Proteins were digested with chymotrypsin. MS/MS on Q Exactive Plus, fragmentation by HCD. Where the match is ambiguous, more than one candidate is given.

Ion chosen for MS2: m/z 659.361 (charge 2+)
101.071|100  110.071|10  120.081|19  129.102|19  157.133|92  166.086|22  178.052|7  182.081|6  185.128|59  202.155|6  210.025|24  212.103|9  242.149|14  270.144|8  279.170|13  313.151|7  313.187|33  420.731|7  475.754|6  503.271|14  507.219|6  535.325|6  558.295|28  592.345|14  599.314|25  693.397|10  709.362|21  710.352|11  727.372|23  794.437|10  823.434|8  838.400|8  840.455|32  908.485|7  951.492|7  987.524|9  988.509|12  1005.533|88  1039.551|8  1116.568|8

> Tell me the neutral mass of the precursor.
A neutral mass of 1316.707 Da follows from (m/z − 1.00728) × 2.

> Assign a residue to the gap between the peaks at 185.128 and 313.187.
The two peaks differ by 128.059; this matches glutamine (Q), residue mass 128.059.

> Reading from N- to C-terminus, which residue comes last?
F, phenylalanine.

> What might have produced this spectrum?
- AIQPNTTGKQLF, probability 99%

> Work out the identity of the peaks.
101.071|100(Q immonium)  110.071|10(n/a)  120.081|19(F immonium)  129.102|19(n/a)  157.133|92(a2)  166.086|22(y1)  178.052|7(n/a)  182.081|6(n/a)  185.128|59(b2)  202.155|6(n/a)  210.025|24(n/a)  212.103|9(int PN)  242.149|14(int IQ)  270.144|8(n/a)  279.170|13(y2)  313.151|7(int PNT)  313.187|33(b3)  420.731|7(n/a)  475.754|6(n/a)  503.271|14(y9^2)  507.219|6(n/a)  535.325|6(y4)  558.295|28(y10-H2O^2)  592.345|14(y5)  599.314|25(int PNTTGK)  693.397|10(y6)  709.362|21(n/a)  710.352|11(n/a)  727.372|23(n/a)  794.437|10(y7)  823.434|8(n/a)  838.400|8(n/a)  840.455|32(n/a)  908.485|7(y8)  951.492|7(n/a)  987.524|9(y9-H2O)  988.509|12(y9-NH3)  1005.533|88(y9)  1039.551|8(b10)  1116.568|8(y10-NH3)

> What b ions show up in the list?
b2, b3 and b10.

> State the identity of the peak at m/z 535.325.
The ion y4 accounts for m/z 535.325: the last 4 residues (KQLF), charge 1+.